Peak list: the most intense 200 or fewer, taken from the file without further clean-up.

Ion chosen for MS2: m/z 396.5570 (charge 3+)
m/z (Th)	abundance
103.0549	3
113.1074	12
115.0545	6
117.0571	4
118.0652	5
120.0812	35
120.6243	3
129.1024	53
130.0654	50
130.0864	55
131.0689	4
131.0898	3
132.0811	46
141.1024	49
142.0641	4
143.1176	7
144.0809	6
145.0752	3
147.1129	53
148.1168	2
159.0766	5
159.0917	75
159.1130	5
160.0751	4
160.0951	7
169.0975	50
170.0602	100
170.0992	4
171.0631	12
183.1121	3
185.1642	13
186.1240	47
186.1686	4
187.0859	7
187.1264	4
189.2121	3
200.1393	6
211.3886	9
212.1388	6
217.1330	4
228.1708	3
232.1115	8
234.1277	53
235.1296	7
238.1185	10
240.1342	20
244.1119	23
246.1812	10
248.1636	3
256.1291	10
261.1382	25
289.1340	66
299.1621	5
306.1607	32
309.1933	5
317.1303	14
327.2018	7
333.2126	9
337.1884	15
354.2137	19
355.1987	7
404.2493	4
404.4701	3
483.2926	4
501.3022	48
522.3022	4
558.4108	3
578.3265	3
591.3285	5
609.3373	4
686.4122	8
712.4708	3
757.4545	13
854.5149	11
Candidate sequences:
1) WFPAK(cam)PASVK: 75%
Precursor neutral mass: 1186.649 Da
Interpreted peaks: 147.1129 is y1; 246.1812 is y2; 333.2126 is y3; 404.2493 is y4; 501.3022 is y5; 686.4122 is y6; 757.4545 is y7; 854.5149 is y8; 129.1024 is y1-H2O; 130.0864 is y1-NH3; 228.1708 is y2-H2O; 483.2926 is y5-H2O; 306.1607 is a2; 238.1185 is internal PAS-H2O; 256.1291 is internal PAS; 354.2137 is internal PAK(cam); 355.1987 is internal PASV; 522.3022 is internal PAK(cam)PA; 609.3373 is internal PAK(cam)PAS; 120.0812 is Imm-F; 159.0917 is Imm-W; 131.0898 is y1-NH3 isotope; 148.1168 is y1 isotope; 160.0951 is Imm-W isotope

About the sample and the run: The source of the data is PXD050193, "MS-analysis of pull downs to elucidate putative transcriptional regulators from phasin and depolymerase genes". The sample was prepared from Cupriavidus necator H16. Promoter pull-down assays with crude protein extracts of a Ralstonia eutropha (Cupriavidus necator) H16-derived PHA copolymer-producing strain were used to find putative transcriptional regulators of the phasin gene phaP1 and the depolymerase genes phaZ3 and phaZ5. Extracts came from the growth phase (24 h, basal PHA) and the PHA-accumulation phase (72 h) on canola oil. Sample conditions: strain: Re2058/pCB113 (derived from H16); material: promoter pull-down eluate from crude protein extract; medium: mineral salts medium with canola oil and urea; treatment: promoter DNA pull-down. Digestion was done with trypsin. The instrument in this experiment was Q Exactive HF. Multiply charged fragments may be listed at their singly charged m/z, since the data were charge-deconvoluted.